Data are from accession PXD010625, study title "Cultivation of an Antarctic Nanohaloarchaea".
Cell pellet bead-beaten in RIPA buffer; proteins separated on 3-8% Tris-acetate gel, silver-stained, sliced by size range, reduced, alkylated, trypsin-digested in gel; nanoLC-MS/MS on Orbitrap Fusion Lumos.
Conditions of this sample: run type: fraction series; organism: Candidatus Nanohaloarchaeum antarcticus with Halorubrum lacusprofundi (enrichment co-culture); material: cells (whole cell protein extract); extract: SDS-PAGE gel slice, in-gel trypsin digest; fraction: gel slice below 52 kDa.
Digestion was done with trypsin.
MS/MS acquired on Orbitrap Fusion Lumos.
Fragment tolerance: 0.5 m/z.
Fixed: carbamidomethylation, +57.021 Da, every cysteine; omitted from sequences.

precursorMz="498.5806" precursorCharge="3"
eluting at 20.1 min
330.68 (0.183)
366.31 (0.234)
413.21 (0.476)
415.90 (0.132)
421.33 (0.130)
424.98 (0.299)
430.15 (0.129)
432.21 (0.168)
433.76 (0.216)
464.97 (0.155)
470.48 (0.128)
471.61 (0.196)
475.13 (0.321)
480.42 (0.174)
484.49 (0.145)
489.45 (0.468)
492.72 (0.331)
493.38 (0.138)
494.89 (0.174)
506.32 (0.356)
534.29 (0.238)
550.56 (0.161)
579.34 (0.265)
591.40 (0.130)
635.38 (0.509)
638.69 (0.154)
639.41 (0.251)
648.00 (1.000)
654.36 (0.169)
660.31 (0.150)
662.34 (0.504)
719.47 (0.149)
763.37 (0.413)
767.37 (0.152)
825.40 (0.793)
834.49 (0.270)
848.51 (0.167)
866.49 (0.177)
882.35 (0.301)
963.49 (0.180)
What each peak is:
506.32 → y4
635.38 → y5
763.37 → y6
834.49 → y7
963.49 → y8
579.34 → y10^2+
648.00 → y11^2+
475.13 → y12^3+
330.68 → b6^2+
430.15 → b8^2+
494.89 → b9^2+
421.33 → b8-H2O^2+
366.31 → b7^2+ or a4
660.31 → b6 or b12^2+
492.72 → precursor-H2O^3+
Interpretation: AKHGHEAQESMLR (very strong, 99%)
Modifications: none
Calculated monoisotopic mass: 1492.7205 Da
Mass error: -0.4 ppm
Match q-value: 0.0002
Precursor neutral mass: 1492.720 Da